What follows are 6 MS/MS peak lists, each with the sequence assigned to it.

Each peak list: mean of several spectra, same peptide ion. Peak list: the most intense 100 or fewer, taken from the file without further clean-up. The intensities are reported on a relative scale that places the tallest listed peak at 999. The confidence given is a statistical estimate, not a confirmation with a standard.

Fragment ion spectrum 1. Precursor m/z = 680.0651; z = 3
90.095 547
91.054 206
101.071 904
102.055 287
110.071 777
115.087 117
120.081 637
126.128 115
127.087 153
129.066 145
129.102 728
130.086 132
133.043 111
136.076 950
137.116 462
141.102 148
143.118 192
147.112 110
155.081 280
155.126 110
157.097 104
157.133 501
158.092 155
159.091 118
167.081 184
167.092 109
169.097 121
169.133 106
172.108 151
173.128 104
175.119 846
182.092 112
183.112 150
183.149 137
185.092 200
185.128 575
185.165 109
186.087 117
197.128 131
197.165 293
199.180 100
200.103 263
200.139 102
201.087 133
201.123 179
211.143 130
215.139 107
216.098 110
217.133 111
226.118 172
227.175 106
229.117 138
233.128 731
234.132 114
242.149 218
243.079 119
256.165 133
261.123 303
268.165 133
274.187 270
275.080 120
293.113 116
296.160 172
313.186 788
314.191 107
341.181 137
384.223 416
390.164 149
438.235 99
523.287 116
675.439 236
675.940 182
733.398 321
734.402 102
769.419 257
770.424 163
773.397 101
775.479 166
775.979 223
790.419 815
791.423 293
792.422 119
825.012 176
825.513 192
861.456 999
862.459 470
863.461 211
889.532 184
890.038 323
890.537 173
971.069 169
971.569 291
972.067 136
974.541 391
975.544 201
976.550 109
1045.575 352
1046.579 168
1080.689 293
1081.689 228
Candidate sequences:
1. PYEVAEIRPQVGGIIIKR, probability 90%
PTMs: none
Explained intensity: 30%
Organism: Escherichia coli
Matched peaks:
- 175.119: y1
- 1080.689: y10
- 675.439: y12^2
- 775.479: y14^2
- 825.012: y15^2
- 889.532: y16^2
- 971.069: y17^2
- 261.123: b2
- 390.164: b3
- 158.092: y1-NH3
- 200.139: y3-NH3^2
- 233.128: a2
- 101.071: imm Q
- 102.055: imm E
- 136.076: imm Y
- 234.132: a2 13C
- 675.940: y12^2 13C
- 775.979: y14^2 13C
- 825.513: y15^2 13C
- 890.038: y16^2 13C
- 890.537: y16^2 13C2
- 971.569: y17^2 13C
- 972.067: y17^2 13C2
- 1081.689: y10 13C

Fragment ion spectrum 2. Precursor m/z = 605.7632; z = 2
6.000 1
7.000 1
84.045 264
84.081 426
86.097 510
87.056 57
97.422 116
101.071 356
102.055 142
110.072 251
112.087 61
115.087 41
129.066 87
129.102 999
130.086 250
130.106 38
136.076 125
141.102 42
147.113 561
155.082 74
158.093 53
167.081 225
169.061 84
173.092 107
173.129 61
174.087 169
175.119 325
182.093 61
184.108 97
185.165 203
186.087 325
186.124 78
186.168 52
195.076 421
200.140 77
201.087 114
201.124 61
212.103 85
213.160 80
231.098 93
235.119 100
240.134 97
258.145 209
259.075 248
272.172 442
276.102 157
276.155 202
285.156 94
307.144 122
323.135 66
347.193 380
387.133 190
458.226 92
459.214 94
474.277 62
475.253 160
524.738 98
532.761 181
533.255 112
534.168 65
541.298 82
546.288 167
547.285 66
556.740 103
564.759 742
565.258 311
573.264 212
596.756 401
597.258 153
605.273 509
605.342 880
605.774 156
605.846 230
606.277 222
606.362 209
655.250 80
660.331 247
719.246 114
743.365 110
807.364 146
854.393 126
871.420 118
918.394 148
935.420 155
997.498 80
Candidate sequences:
1. QM[+15.9949]QM[+15.9949]NAQAEK, probability 99%
PTMs: oxidation on M2 and oxidation on M4
Explained intensity: 42%
Organism: Escherichia coli
Matched peaks:
- 147.113: y1
- 276.155: y2
- 347.193: y3
- 475.253: y4
- 546.288: y5
- 660.331: y6
- 807.364: y7
- 935.420: y8
- 276.102: b2
- 129.102: y1-H2O
- 130.086: y1-NH3
- 258.145: y2-H2O
- 458.226: y4-NH3
- 743.365: y7-CH4SO
- 871.420: y8-CH4SO
- 918.394: y8-NH3
- 459.214: y8-H2O^2
- 212.103: b2-CH4SO
- 259.075: b2-NH3
- 387.133: b3-NH3
- 534.168: b4-NH3
- 719.246: b6-NH3
- 101.071: a1
- 596.756: parent-H2O^2
- 84.045: imm E-H2O
- 84.081: imm K-NH3
- 87.056: imm N
- 102.055: imm E
- 130.106: y1-H2O 13C
- 547.285: y5 13C
- 597.258: parent-H2O^2 13C

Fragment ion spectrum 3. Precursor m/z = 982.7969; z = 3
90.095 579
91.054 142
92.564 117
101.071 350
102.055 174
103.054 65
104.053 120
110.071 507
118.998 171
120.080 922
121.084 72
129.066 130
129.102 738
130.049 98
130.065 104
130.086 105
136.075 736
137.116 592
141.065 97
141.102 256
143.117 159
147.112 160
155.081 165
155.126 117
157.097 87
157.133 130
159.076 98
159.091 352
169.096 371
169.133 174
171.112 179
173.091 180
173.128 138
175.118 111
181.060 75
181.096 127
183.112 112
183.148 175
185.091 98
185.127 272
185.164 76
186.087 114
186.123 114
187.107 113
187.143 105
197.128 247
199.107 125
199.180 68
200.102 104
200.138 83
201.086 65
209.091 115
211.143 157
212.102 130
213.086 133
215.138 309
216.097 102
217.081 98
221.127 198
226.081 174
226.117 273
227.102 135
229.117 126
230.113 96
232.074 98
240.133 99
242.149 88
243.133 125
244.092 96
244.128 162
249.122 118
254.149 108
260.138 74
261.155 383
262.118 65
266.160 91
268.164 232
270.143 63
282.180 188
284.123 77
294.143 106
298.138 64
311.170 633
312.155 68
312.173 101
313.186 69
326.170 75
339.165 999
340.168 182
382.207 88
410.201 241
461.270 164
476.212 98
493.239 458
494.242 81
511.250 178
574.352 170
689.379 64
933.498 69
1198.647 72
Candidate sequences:
1. Q[-17.0265]NLATFCQTWDDENVHKLMDLSINK, probability 90%
PTMs: cyclisation to pyroglutamate on Q1
Explained intensity: 41%
Matched peaks:
- 147.112: y1
- 261.155: y2
- 461.270: y4
- 574.352: y5
- 689.379: y6
- 933.498: y8
- 1198.647: y10
- 226.081: b2
- 339.165: b3
- 410.201: b4
- 511.250: b5
- 129.102: y1-H2O
- 130.086: y1-NH3
- 244.128: y2-NH3
- 493.239: b5-H2O
- 311.170: a3
- 382.207: a4
- 101.071: imm Q
- 102.055: imm E
- 104.053: imm M
- 110.071: imm H
- 120.080: imm F
- 159.091: imm W
- 121.084: imm F 13C
- 312.173: a3 13C
- 340.168: b3 13C
- 494.242: b5-H2O 13C

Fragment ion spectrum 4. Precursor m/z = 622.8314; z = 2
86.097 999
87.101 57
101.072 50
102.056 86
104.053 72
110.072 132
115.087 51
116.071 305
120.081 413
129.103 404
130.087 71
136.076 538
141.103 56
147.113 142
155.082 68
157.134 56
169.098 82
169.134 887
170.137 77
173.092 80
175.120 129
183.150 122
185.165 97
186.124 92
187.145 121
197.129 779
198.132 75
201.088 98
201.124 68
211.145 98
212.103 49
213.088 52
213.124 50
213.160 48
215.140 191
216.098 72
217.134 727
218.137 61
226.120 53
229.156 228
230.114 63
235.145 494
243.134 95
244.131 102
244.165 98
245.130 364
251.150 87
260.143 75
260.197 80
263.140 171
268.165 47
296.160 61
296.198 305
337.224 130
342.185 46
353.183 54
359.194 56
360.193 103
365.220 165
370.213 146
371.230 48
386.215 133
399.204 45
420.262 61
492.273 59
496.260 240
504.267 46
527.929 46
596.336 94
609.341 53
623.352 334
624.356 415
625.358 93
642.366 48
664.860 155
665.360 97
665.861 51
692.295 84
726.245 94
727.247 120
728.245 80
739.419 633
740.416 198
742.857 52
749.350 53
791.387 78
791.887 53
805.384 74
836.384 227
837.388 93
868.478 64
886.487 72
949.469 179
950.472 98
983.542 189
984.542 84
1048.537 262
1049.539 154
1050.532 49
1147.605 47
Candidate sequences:
1. PVVISNMDEIK, probability 99%
PTMs: none
Explained intensity: 34%
Organism: Escherichia coli
Matched peaks:
- 147.113: y1
- 260.197: y2
- 504.267: y4
- 749.350: y6
- 836.384: y7
- 949.469: y8
- 1048.537: y9
- 1147.605: y10
- 197.129: b2
- 296.198: b3
- 129.103: y1-H2O
- 130.087: y1-NH3
- 371.230: y3-H2O
- 169.134: a2
- 86.097: imm L/I
- 102.056: imm E
- 104.053: imm M
- 87.101: imm L/I 13C
- 170.137: a2 13C
- 198.132: b2 13C
- 837.388: y7 13C
- 950.472: y8 13C
- 1049.539: y9 13C
- 1050.532: y9 13C2

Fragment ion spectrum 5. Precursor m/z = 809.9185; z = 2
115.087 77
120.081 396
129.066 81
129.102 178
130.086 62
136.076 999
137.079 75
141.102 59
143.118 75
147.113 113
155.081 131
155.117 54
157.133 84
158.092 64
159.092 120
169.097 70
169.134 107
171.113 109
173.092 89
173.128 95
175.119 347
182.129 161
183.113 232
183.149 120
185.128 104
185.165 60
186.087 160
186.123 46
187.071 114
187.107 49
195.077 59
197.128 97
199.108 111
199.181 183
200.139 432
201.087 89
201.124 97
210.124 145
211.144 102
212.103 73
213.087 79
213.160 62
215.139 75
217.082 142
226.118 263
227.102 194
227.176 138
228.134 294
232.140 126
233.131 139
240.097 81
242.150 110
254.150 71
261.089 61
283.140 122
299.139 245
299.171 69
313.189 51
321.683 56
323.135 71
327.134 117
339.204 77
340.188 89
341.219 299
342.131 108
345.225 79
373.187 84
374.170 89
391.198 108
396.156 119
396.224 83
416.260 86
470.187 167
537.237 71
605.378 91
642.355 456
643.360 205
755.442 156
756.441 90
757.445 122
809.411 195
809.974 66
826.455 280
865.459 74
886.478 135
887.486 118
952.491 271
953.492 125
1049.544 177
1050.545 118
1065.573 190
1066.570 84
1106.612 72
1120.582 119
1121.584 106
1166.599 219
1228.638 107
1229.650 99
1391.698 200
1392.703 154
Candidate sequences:
1. QVYYLSMEFLIGR, probability 99%
PTMs: none
Explained intensity: 34%
Organism: Escherichia coli
Matched peaks:
- 175.119: y1
- 232.140: y2
- 345.225: y3
- 605.378: y5
- 865.459: y7
- 952.491: y8
- 1065.573: y9
- 1228.638: y10
- 1391.698: y11
- 228.134: b2
- 391.198: b3
- 158.092: y1-NH3
- 210.124: b2-H2O
- 373.187: b3-H2O
- 374.170: b3-NH3
- 537.237: b4-NH3
- 200.139: a2
- 120.081: imm F
- 136.076: imm Y
- 137.079: imm Y 13C
- 953.492: y8 13C
- 1066.570: y9 13C
- 1229.650: y10 13C
- 1392.703: y11 13C

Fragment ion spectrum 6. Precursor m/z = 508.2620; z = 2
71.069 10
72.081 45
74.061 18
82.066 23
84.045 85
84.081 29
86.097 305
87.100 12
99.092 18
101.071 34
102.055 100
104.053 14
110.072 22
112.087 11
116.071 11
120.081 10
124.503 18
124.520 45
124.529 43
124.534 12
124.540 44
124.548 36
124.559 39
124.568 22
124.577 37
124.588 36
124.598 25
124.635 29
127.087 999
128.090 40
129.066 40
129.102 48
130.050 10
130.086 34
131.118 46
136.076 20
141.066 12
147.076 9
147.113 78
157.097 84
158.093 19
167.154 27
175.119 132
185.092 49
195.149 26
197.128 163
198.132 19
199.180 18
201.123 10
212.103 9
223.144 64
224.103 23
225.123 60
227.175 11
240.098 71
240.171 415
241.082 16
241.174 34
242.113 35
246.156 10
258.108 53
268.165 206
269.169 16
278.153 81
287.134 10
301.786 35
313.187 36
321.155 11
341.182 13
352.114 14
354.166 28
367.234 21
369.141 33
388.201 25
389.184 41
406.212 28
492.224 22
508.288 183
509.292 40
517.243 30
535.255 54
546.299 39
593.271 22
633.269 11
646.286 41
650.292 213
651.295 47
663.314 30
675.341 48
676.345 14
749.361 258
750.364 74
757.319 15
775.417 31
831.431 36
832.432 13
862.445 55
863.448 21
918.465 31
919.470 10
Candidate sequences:
1. PSGVESNVAR, probability 90%
PTMs: none
Explained intensity: 14%
Organism: Escherichia coli
Matched peaks:
- 175.119: y1
- 246.156: y2
- 546.299: y5
- 675.341: y6
- 831.431: y8
- 918.465: y9
- 185.092: b2
- 242.113: b3
- 341.182: b4
- 158.093: y1-NH3
- 224.103: b3-H2O
- 157.097: a2
- 313.187: a4
- 72.081: imm V
- 84.045: imm E-H2O
- 102.055: imm E
- 112.087: imm R-NH3
- 676.345: y6 13C
- 832.432: y8 13C
- 919.470: y9 13C

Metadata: The sample is from Escherichia coli. Which fragmentation method? HCD.